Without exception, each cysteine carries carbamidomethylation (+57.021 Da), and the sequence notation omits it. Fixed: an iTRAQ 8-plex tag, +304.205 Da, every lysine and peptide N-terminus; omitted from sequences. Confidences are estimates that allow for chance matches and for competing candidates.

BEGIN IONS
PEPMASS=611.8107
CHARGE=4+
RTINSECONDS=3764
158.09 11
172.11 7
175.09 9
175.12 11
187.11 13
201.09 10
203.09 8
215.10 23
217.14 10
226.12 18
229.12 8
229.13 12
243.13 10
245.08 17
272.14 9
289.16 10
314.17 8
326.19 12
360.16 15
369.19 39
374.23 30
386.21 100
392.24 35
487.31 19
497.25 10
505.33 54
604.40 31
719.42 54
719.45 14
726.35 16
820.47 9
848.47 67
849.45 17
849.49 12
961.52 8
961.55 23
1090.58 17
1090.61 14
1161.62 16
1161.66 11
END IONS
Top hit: SIVDELEAMLDVVDPQPGGR
Probability correct: 99%
Other possibilities: nothing close
Modifications: only the fixed ones; Explained intensity: 77%; Bonds covered: 12 of 19; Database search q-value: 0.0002; Order not shown by the fragments: M9-V13, D14-Q16
Fragment ions: y1-NH3 (158.09) | y1 (175.12) | int. VD-CO (187.11) | int. EA (201.09) | int. AM (203.09) | int. VD (215.10) | int. PQ (226.12) | int. LD (229.12) | int. EL (243.13) | y3-NH3 (272.14) | y3 (289.16) | int. MLD (360.16) | y4-NH3 (369.19) | y4 (386.21) | b1 (392.24) | b2-H2O (487.31) | y5-NH3 (497.25) | b2 (505.33) | b3 (604.40) | b4 (719.42) | y7 (726.35) | a5 (820.47) | b5 (848.47) | b6 (961.55) | b7 (1090.61) | b8 (1161.62)

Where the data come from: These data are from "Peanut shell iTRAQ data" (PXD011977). Sample source (organism): Arachis hypogaea. Experimental condition: run type: fraction series; material: shell; extract: high-pH reversed-phase peptide fraction; itraq channels: mixed treatment conditions. Proteolysis: trypsin. Spectrometer: TripleTOF 5600.